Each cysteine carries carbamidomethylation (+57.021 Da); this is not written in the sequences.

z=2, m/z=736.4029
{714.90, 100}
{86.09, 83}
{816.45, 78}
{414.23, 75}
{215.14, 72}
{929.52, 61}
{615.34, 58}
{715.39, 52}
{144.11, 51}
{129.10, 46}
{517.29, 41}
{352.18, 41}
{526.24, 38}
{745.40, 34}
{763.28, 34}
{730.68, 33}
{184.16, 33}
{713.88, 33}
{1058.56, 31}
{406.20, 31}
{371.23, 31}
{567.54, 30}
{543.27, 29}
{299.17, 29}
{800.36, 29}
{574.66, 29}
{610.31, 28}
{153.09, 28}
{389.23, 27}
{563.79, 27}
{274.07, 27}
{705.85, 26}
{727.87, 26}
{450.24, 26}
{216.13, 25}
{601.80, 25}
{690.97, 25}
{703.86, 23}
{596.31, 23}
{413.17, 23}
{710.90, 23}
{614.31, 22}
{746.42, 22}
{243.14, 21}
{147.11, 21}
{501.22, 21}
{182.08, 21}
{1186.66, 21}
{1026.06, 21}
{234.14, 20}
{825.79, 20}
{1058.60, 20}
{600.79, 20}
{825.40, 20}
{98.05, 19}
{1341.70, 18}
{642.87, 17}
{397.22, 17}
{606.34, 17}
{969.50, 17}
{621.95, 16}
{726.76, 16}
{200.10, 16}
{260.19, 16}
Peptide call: IEK[+43.0058]EIAEVQELK (strong)
Modified residues: carbamylation on K3 | Neutral mass: 1470.791 Da | Residues whose order the peaks leave open: I1-E2, E7-V8, L11-K12
Fragment assignments: y2 260.19; y3 389.23; y4 517.29; y6 745.40; y7 816.45; y8 929.52; y9 1058.56; y10²⁺ 615.34; b2 243.14; b3 414.23; b4 543.27; y3-H2O 371.23; y10-H2O²⁺ 606.34; y11-NH3 1341.70; b4-NH3 526.24; a2 215.14; imm L/I 86.09

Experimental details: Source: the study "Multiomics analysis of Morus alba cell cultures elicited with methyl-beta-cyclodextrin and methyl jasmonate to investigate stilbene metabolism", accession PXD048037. Organism of origin: Morus alba. Sample conditions: material: suspension culture cells; extract: total protein, phenol extraction, tryptic digest. Enzyme used for proteolysis: trypsin. Which instrument and fragmentation? 6550 iFunnel Q-TOF LC/MS and CID.